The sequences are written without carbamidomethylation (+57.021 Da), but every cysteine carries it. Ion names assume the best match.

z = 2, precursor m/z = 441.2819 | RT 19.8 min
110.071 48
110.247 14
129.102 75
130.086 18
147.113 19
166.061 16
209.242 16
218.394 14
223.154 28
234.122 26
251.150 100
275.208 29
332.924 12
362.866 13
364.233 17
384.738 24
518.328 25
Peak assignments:
147.113 y1+ +K
275.208 y2+ +K
518.328 y4+ +KD
384.738 y6++ +HL
251.150 b2+ +LH
364.233 b3+ +L
129.102 y1-H2O+
130.086 y1-NH3+
223.154 a2+
110.071 immonium H
ID: LHLKDKK
Estimated probability: 99%
PTMs: none
Chemical formula: C40H72N12O10
Monoisotopic mass: 880.5494 Da
Cleavages seen: 5 of 6
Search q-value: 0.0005
Protein match: Reticulocalbin-2 (RCN2, Q14257)
Protein positions: 150-156
Protein's organism: Homo sapiens
Neutral mass: 880.549 Da
Order not shown by the fragments: K4-D5

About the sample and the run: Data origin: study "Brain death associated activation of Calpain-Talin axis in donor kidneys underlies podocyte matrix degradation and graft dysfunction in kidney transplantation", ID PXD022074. Species of origin: Homo sapiens. The sample: run type: fraction series; material: kidney cortex biopsy, pooled; fraction: gel slice 15. The peptides come from proteins digested with trypsin. Spectra from Q Exactive HF.